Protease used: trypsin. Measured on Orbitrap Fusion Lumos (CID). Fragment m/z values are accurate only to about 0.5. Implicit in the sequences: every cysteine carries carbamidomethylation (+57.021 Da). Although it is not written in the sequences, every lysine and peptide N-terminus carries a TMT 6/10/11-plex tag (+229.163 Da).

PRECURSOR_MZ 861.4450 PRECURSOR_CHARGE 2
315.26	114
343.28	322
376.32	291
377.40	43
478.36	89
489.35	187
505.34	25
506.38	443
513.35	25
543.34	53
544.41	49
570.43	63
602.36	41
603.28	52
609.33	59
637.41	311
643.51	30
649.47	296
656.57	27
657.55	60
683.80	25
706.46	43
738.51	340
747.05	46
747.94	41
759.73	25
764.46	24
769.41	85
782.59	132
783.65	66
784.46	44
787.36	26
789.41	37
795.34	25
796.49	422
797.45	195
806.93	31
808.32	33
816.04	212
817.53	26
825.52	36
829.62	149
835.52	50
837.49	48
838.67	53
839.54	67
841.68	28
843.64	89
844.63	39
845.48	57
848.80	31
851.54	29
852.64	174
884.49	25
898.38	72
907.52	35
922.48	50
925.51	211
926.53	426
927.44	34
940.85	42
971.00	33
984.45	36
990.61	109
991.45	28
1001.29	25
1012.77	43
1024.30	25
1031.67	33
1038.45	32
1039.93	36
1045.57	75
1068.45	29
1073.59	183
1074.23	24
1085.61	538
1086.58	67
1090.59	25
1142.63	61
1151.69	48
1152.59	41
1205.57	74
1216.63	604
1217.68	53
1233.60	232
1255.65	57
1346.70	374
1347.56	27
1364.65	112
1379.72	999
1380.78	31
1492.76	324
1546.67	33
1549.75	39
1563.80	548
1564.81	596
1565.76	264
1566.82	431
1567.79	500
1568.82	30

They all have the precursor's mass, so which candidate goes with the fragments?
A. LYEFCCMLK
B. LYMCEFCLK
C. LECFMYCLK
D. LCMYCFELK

B; LYMCEFCLK. Matched b and y ions per candidate: 11 for A, 16 for B, 9 for C and 9 for D.

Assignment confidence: near certain
Labelled peaks: a(1)+ (315.26), b(1)+ (343.28), y(1)+ (376.32), y(1)+ 13C (377.40), a(2)+ (478.36), y(2)+ (489.35), b(2)+ (506.38), y(6)++ (543.34), b(3)+ (637.41), y(3)+ (649.47), a(4)+ (769.41), y(4)+ (796.49), precursor-H2O++ (852.64), y(5)-H2O+ (907.52), y(5)+ (925.51), b(5)+ (926.53), b(5)+ 13C (927.44), a(6)+ (1045.57), b(6)+ (1073.59), y(6)+ (1085.61), y(6)+ 13C (1086.58), a(7)+ (1205.57), y(7)+ (1216.63), y(7)+ 13C (1217.68), b(7)+ (1233.60), b(8)+ (1346.70), b(8)+ 13C (1347.56), y(8)+ (1379.72), y(8)+ 13C (1380.78)